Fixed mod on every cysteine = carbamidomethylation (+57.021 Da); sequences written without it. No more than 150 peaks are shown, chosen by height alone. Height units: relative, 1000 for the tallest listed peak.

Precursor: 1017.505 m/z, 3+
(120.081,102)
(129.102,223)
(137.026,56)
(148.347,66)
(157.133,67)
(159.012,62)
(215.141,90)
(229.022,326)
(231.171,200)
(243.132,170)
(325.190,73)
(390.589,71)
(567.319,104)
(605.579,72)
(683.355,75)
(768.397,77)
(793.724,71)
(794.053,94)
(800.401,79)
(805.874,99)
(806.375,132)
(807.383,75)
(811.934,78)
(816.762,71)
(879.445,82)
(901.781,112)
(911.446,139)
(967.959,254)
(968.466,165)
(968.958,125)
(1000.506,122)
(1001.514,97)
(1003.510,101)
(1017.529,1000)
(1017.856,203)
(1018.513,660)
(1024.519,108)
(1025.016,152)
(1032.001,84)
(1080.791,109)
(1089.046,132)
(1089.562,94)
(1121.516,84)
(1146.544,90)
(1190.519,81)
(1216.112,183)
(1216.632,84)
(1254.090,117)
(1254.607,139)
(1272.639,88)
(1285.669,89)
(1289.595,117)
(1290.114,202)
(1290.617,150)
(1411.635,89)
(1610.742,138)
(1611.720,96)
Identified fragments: 231.171 y2, 1003.510 y9, 1610.742 b16, 805.874 b16++, 967.959 b19++, 1024.519 b20++, 1089.046 b21++, 1254.090 b24++, 1289.595 b25++, 325.190 internal-PNI, 120.081 imm. F, 806.375 b16++ M+1, 968.466 b19++ M+1, 1025.016 b20++ M+1
Best match: KYGKDATNVGDEGGFAPNILENSEALELV (fairly confident, 90%)
Modified residues: none | Chemical formula: C133H208N34O48 | Bond coverage: 7 of 28 | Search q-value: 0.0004 | Protein: Gamma-enolase (ENO2, P09104) | Residues: 199-227 | Order not fixed by the main ion series: K1-A16, P17-I19, N22-E24, L26-E27, L28-V29

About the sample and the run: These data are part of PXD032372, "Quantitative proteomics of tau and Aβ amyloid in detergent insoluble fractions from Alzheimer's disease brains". This sample is of Homo sapiens origin. Recorded for this sample: material: frontal cortex; clinical group: Alzheimer's disease. Peptides were produced with Lys-N as the protease. Instrument: Orbitrap Eclipse (fragmentation by HCD).